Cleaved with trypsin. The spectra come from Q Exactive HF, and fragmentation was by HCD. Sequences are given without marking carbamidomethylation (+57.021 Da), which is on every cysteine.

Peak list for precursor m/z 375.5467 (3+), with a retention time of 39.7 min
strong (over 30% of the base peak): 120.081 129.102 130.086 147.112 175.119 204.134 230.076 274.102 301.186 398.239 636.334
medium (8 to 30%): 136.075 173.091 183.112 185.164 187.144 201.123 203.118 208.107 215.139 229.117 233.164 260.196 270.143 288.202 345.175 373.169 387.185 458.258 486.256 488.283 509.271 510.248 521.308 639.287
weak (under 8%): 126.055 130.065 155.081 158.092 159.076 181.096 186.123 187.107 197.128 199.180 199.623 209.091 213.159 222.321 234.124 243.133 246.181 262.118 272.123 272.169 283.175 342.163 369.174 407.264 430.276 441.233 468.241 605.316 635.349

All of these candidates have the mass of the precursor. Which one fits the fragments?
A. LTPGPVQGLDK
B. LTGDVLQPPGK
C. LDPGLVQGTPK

B; LTGDVLQPPGK. Per candidate, the matched b and y ions number 2 for A, 8 for B and 2 for C.

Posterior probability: 99%
Fragment matches: y(1)-18 = 129.102, y(1)-17 = 130.086, y(1) = 147.112, y(2)-18 = 186.123, y(2)-17 = 187.107, a(2) = 187.144, b(2)-18 = 197.128, y(4)^2 = 199.623, y(2) = 204.134, b(2) = 215.139, int GDV = 272.123, int TGD = 274.102, y(3)-18 = 283.175, y(3) = 301.186, b(4)-18 = 369.174, int TGDV = 373.169, b(4) = 387.185, y(4) = 398.239, a(5) = 458.258, b(5)-18 = 468.241, b(5) = 486.256, y(5)-17 = 509.271